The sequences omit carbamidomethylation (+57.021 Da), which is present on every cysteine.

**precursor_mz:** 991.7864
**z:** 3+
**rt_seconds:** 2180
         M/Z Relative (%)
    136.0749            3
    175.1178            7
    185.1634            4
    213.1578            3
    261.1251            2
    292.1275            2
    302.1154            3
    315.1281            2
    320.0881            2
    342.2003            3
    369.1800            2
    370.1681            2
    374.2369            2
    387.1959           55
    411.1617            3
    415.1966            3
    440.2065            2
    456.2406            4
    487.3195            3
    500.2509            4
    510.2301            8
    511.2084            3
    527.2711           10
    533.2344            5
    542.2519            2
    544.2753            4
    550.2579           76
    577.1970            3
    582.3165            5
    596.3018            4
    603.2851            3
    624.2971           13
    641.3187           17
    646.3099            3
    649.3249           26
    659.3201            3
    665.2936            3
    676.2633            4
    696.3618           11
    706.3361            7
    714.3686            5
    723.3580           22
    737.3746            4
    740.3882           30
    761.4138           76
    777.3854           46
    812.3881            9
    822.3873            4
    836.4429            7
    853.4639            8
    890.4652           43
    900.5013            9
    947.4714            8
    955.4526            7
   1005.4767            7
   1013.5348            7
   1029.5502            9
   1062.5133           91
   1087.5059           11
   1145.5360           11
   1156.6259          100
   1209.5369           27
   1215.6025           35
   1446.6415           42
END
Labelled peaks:
- 1062.51: y9
- 550.26: y4
- 387.20: y3
- 777.39: y6
- 890.47: y7
- 1446.64: y13-64
- 740.39: b7
- 1209.54: y10
- 649.32: y5
- 723.36: b7-17
- 641.32: b6
- 624.30: b6-17
- 853.46: b8
- 836.44: b8-17
- 175.12: y1
- 533.23: y4-17
- 185.16: a2
- 456.24: b4
- 213.16: b2
- 136.07: Imm-Y
- 342.20: b3
- 370.17: y3-17
- 315.13: int. ENA
- 292.13: int. YQ
- 320.09: int. M(ox)GD
- 261.13: int. IM(ox)
Sequences that fit:
1. VIENANVIM(ox)ATYQDDAM(ox)GDIQVYPDR (prob. 99%)
Chemical formula: C126H197N33O46S2; Monoisotopic mass: 2972.3532 Da; Mass error: -5.3 ppm; Backbone bonds with an ion: 14 of 25; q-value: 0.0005; Precursor neutral mass: 2972.337 Da; Residues whose order the peaks leave open: V1-I2, A5-N6, M9-A16, G18-D19, P24-D25

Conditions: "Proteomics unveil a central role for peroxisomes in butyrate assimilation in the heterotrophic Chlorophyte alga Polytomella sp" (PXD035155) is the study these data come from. Biological source: Polytomella sp. SAG 198.80. The study asks which metabolic pathways let the non-photosynthetic green alga Polytomella sp. assimilate butyrate, a volatile fatty acid found in dark fermentation effluents. Cells were grown on acetate or butyrate at 1 gC/L, sampled in exponential phase and compared by label-free quantitative proteomics, with three biological replicates per carbon source. Experimental condition: strain: SAG 198.80; material: cells; medium: HAP medium with acetate (1 gC/L); time: exponential growth phase. Proteolysis was carried out with trypsin. For these measurements the instrument was Q Exactive HF.